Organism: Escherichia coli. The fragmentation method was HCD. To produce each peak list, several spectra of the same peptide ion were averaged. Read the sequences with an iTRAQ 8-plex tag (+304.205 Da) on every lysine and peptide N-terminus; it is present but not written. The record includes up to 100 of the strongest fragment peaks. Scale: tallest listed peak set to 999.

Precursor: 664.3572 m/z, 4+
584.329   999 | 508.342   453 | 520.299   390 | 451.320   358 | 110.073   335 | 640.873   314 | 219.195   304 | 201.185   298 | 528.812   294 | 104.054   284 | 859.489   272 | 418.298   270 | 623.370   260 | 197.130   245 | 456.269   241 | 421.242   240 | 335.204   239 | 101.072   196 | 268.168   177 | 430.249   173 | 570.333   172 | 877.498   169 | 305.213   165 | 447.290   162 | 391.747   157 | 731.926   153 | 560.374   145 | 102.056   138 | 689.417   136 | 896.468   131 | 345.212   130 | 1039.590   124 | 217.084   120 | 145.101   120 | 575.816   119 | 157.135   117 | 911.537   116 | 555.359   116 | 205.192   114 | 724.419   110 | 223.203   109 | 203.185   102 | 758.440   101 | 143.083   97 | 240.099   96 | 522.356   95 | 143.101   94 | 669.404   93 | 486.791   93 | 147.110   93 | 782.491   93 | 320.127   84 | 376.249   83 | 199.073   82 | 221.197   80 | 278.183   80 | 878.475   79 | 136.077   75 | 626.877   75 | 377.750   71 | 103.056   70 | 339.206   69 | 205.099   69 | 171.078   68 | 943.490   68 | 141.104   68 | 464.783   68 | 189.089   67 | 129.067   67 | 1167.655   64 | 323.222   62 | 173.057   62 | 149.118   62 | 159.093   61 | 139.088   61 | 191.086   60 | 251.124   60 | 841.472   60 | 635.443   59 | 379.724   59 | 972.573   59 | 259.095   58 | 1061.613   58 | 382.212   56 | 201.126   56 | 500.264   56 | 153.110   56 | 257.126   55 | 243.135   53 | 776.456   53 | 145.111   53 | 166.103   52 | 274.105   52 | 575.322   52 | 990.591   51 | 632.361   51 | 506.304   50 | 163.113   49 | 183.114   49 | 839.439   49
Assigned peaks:
| m/z | ion |
|---|---|
| 101.07 | imm(Q) |
| 102.06 | imm(E) |
| 104.05 | imm(M) |
| 110.07 | imm(H) |
| 173.06 | internal GD |
| 183.11 | internal LS-H2O |
| 189.09 | internal DT-CO |
| 199.07 | internal DT-H2O |
| 201.13 | internal LS |
| 205.10 | internal FG |
| 217.08 | internal DT |
| 243.14 | internal IE |
| 257.13 | internal QQ |
| 274.11 | internal GDT |
| 278.18 | b2^2 |
| 305.21 | intact tag |
| 320.13 | internal FGD |
| 335.20 | b3^2 |
| 391.75 | b4^2 |
| 418.30 | b1 |
| 451.32 | y1 |
| 456.27 | b5^2 |
| 508.34 | y2 |
| 520.30 | b6^2 |
| 555.36 | b2 |
| 575.32 | b7-H2O^2 |
| 575.82 | b7-NH3^2 |
| 584.33 | b7^2 |
| 623.37 | y3 |
| 632.36 | b8-NH3^2 |
| 640.87 | b8^2 |
| 669.40 | b3 |
| 724.42 | y4 |
| 731.93 | b10-H2O^2 |
| 782.49 | b4 |
| 839.44 | y5 |
| 896.47 | y6 |
| 911.54 | b5 |
| 1039.59 | b6 |
| 1167.66 | b7 |
Best hit: LHNIEQQLLSMFGDTDGK
Conf.: secure, 99%
Explained intensity: 52% | Protein: Dye-decolorizing peroxidase YfeX (yfeX, P76536) | Species: Escherichia coli